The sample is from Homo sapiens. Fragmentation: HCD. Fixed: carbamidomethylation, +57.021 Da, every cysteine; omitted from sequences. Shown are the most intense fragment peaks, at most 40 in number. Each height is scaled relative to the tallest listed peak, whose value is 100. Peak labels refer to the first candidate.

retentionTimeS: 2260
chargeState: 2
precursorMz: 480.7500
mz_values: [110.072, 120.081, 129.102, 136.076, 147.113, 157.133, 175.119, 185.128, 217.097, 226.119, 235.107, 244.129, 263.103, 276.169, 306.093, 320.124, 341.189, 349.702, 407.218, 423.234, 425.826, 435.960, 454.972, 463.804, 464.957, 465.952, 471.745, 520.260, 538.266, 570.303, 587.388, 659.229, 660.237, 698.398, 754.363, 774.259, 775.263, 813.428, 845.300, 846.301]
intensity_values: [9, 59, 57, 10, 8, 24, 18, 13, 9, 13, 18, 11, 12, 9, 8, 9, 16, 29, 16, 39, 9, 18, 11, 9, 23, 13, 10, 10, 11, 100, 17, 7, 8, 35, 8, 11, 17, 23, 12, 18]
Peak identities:
175.12,y1
276.17,y2
423.23,y3
570.30,y4
698.40,y5
349.70,y5^2+
813.43,y6
407.22,y6^2+
263.10,b2
538.27,b4
341.19,y5-NH3^2+
520.26,b4-H2O
235.11,a2
471.75,precursor-H2O^2+
244.13,internal DK
120.08,imm. F
Possible sequences:
  FDKFFTR, probability 99%
Mods: none
Elemental formula: C47H65N11O11
Calculated monoisotopic mass: 959.4865 Da
Bond coverage: 6 of 6